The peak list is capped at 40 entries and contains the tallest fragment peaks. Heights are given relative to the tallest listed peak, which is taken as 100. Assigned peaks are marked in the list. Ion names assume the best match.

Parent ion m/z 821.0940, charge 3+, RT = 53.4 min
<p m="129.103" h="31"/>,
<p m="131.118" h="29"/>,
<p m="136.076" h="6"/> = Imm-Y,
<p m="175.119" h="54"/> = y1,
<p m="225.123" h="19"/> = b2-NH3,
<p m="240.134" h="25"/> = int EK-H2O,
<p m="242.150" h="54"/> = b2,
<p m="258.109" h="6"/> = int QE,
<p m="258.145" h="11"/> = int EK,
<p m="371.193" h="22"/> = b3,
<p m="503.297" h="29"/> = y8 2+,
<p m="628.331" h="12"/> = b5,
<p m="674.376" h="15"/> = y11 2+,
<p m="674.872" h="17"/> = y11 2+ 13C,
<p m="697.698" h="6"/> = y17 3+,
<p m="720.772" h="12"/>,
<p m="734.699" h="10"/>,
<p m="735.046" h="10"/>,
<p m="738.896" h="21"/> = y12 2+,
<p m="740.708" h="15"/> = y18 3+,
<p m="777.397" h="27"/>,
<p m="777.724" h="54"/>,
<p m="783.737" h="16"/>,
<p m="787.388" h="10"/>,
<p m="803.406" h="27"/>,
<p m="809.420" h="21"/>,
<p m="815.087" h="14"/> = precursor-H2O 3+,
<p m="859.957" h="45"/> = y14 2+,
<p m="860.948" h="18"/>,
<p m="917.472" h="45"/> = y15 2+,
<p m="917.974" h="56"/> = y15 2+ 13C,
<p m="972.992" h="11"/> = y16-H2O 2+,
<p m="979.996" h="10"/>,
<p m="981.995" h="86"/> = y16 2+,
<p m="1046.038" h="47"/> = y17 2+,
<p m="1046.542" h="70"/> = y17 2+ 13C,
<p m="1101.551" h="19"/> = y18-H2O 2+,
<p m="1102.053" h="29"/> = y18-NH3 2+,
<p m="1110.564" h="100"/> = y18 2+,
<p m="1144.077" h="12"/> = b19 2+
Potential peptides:
#1 LQEKEDLQ[Deamidated]ELNDRLAVYIDR	0.98
Modified residues: deamidation on Q8 | Chemical formula: C106H173N29O38 | Monoisotopic mass: 2460.2496 Da | Share of listed intensity explained: 76% | Bonds covered: 9 of 19

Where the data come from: Material from Homo sapiens was analysed. Proteins were subjected to digestion with trypsin. Fragmentation mode: HCD.